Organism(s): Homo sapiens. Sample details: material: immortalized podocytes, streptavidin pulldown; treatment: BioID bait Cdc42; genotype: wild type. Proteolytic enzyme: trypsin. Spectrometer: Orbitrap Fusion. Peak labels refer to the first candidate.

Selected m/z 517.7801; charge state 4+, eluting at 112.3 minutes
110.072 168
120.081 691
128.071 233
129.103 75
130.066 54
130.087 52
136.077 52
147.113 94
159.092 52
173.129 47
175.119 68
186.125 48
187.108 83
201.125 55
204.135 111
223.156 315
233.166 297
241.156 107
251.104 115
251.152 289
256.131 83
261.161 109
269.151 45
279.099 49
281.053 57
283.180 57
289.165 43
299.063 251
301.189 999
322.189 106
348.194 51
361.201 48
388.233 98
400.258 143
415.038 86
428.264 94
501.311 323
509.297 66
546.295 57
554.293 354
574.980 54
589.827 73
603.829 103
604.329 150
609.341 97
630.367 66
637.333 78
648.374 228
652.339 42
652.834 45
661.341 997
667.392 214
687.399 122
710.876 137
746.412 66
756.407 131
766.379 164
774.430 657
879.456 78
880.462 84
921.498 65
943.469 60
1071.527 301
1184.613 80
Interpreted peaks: immonium H (110.072), immonium F (120.081), y1-H2O (129.103), y1-NH3 (130.087), y1 (147.113), immonium W (159.092), int. TV-CO (173.129), y2-H2O (186.125), y2-NH3 (187.108), int. TV (201.125), y2 (204.135), a2 (223.156), b2 (251.152), y3-H2O (283.180), y3 (301.189), int. VFT (348.194), b3-H2O (361.201), y4 (400.258), y5 (501.311), b9²⁺ (554.293), b10²⁺ (603.829), b10²⁺ isotope (604.329), y6-H2O (630.367), y6 (648.374), b11-H2O²⁺ (652.339), b11-NH3²⁺ (652.834), b11²⁺ (661.341), b12²⁺ (710.876)
ID: HIQTLRDWGVDVFTVPGK (99%)
Molecular formula: C95H146N26O26; Theoretical neutral mass: 2067.0902 Da; Explained intensity: 57%; Bonds covered: 10 of 17; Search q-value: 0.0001; From protein: Bifunctional ligase/repressor BirA (birA, P06709); Protein positions: 39-56; Protein's organism: Escherichia coli; Observed mass: 2067.091 Da